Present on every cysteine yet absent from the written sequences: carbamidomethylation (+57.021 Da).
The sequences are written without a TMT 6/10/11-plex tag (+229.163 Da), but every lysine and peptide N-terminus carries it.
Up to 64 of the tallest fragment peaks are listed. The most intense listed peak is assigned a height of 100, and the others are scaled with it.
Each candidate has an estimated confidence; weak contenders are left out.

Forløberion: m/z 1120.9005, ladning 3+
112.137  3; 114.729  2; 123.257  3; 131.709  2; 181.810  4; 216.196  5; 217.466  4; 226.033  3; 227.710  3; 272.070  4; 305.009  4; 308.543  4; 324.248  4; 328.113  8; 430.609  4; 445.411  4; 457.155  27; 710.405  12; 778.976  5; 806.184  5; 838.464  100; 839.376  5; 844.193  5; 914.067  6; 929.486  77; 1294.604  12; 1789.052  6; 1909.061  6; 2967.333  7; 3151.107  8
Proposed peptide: VSFFQPDDEVVGILPLDSEDPGLCEVVR
How sure: about even
Measured neutral mass: 3359.680 Da
Peak identities:
b5	838.464
y8	929.486
internal PDDE	457.155
b4	710.405
b9	1294.604
internal PDD	328.113

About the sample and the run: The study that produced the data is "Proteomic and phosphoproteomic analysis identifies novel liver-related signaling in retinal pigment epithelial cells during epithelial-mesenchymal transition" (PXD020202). Species sampled: Homo sapiens. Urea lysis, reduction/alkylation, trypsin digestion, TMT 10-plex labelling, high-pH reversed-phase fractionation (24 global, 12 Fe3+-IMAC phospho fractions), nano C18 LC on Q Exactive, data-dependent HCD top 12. The sample: strain: hiPSC-derived retinal pigment epithelium (from IMR-90 fibroblast iPSCs); material: cells. The proteins were cleaved with trypsin. These spectra were measured on Q Exactive. Fragment m/z values are singly charged equivalents where a charge could be assigned, and as recorded otherwise.